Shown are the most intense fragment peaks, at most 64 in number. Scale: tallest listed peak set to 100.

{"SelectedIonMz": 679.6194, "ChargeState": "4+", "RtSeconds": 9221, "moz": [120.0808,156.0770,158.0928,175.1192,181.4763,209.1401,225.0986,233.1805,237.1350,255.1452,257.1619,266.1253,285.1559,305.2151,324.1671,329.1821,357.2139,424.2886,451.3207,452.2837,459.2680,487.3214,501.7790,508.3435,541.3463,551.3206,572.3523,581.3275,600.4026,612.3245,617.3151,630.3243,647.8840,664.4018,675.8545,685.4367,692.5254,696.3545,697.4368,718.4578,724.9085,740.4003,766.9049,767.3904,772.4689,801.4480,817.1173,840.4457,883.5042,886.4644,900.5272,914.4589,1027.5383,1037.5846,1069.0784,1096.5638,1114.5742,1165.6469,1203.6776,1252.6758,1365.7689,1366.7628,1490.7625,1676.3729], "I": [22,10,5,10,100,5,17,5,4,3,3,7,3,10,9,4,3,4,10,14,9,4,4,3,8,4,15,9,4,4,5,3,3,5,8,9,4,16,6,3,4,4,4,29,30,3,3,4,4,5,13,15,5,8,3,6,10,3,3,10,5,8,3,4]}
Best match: (tmtpro)-FEN(deam)AFLSHVISQHQSLLGNIR - 99%
Mods: a TMTpro tag on the N-terminus and deamidation on N3; Formula: C116[13C]7H192N32[15N]2O35; Calculated mass: 2714.4465 Da; Precursor mass error: +0.7 ppm; Backbone bonds with an ion: 17 of 20; Neutral mass: 2714.448 Da
Marked peaks: y7+ 772.4689, b4+ 767.3904, imm. F 120.0808, int SH 225.0986, b3+ 696.3545, y5+ 572.3523, b5+ 914.4589, b1+ 452.2837, y8+ 900.5272, y1+ 175.1192, y11+ 1252.6758, b7+ 1114.5742, cleaved tag 305.2151, y4+ 459.2680, y6+ 685.4367, int SHV 324.1671, b2+ 581.3275, b9++ 675.8545, y9+ 1037.5846, y12+ iso1 1366.7628, int QH 266.1253, b7-H2O+ 1096.5638, int HV-CO 209.1401, b6+ 1027.5383, b8-H2O++ 617.3151, y12+ 1365.7689, a5+ 886.4644, y1-NH3+ 158.0928, y8-NH3+ 883.5042, int HV 237.1350, int ISQ 329.1821, a1+ 424.2886, b11-H2O++ 766.9049, y10+ 1165.6469, y14++ 801.4480, int LGN 285.1559

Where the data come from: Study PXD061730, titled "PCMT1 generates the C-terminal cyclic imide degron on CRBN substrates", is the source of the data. The study's record names Homo sapiens and Mus musculus. Experimental condition: run type: fraction series; material: hippocampus; tmt channels: wild type and Crbn knockout mice (4 each); fraction: 14. Digestion: trypsin. Fragmentation by HCD; spectra measured on Orbitrap Eclipse.